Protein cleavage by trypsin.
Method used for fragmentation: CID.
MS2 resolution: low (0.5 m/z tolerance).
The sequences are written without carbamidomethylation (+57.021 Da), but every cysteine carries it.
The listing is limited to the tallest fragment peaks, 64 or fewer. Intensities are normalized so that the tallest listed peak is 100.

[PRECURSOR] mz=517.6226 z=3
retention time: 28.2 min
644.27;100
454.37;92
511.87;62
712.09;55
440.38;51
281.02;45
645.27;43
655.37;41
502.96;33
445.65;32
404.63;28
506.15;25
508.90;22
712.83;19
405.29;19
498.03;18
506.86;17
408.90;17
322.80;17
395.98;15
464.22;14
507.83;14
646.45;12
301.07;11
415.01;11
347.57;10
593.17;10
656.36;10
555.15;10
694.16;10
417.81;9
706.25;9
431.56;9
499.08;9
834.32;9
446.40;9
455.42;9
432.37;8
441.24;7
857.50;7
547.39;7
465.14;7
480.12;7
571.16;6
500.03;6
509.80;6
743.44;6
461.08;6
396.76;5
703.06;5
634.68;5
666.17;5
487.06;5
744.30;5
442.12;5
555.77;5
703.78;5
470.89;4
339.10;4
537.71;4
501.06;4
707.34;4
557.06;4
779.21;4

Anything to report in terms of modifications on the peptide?
No, none to report.

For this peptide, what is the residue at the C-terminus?
Lysine, i.e. K.

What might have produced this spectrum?
KLAEDHNVPLSSIK, probability 99%

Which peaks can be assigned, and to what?
ion	m/z
y(6)^2+	322.80
b(7)^2+	404.63
b(8)^2+	454.37
y(9)^2+	498.03
b(9)^2+	502.96
prec-H2O^3+	511.87
y(5)	547.39
y(6)	644.27
y(6) iso1	645.27
y(12)^2+	655.37
b(6) or b(13)-H2O^2+	694.16
y(13)^2+	712.09
y(7)	743.44
y(8)	857.50

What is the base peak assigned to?
The identity of the m/z 644.27 peak is y(6): the last 6 residues (PLSSIK), charge 1+.